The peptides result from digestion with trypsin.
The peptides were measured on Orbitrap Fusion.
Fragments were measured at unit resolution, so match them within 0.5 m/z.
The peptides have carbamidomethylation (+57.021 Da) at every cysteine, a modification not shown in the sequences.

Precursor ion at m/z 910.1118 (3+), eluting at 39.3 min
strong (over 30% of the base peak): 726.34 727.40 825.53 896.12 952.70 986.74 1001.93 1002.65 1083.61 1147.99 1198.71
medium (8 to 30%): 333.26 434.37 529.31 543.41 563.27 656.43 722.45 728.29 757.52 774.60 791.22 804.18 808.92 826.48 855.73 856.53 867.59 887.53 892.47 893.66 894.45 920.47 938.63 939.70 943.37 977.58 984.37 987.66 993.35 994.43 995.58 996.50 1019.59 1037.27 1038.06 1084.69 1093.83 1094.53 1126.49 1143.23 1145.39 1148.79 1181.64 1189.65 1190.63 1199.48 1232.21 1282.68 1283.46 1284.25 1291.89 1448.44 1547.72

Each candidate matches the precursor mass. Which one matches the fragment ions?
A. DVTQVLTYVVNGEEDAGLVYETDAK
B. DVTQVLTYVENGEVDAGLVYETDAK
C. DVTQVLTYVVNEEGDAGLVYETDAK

Candidate B, DVTQVLTYVENGEVDAGLVYETDAK.

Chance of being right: 0.99
Ion assignments: y3 at 333.26, y4 at 434.37, b5 at 543.41, y5 at 563.27, b6 at 656.43, y6 at 726.34, y6 isotope at 727.40, b7 at 757.52, b14 2+ at 774.60, y15 2+ at 791.22, y7 at 825.53, y7 isotope at 826.48, y16 2+ at 855.73, b16 2+ at 867.59, b17 2+ at 896.12, b8 at 920.47, y8 at 938.63, y8 isotope at 939.70, b18 2+ at 952.70, y9-H2O or y18-H2O 2+ at 977.58, y18 2+ at 986.74, y9 at 995.58, y9 isotope at 996.50, b19 2+ at 1001.93, b9 at 1019.59, y19 2+ at 1037.27, b20 2+ at 1083.61, y20 2+ at 1093.83, y21 2+ at 1143.23, b21 2+ at 1147.99, y11 at 1181.64, b22-H2O 2+ at 1189.65, b22 2+ at 1198.71, b24-H2O 2+ at 1282.68, b24 2+ at 1291.89, b14 at 1547.72